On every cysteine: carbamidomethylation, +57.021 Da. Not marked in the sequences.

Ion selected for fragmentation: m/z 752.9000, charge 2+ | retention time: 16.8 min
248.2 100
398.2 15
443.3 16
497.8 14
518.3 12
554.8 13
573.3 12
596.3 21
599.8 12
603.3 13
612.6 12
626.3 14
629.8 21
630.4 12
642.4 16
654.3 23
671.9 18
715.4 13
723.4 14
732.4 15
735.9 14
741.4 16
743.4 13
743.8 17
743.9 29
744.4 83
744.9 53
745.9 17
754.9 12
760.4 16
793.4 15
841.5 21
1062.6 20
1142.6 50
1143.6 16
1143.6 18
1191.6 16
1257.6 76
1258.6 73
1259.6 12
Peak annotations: 248.2: y2, 1257.6: b11, 1258.6: b11 isotope, 1142.6: b10, 743.9: prec-H2O++, 841.5: b7, 1062.6: y9, 443.3: b4, 1143.6: b10 isotope, 793.4: y7
Candidate: SNLQIRETSLDTK
Assignment confidence: 85%
Mods: none
Precursor mass error: -2.5 ppm
Intensity explained: 43%
Specificity: one end was not made by the enzyme
Order not fixed by the main ion series: S1-Q4, I5-R6, T8-L10, T12-K13

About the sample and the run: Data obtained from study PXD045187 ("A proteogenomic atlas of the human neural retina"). Organism of origin: Homo sapiens. Proteogenomic atlas of the healthy human neural retina, combining long-read RNA sequencing, whole-genome sequencing and shotgun proteomics to find novel transcript and protein isoforms. Neural retina from three donors without visual impairment was digested with several proteases to maximise coverage and searched against a custom database of predicted novel open reading frames. Proteolysis was carried out with chymotrypsin. Spectra from timsTOF Pro 2. The fragment scans are low resolution (about ±0.5 m/z).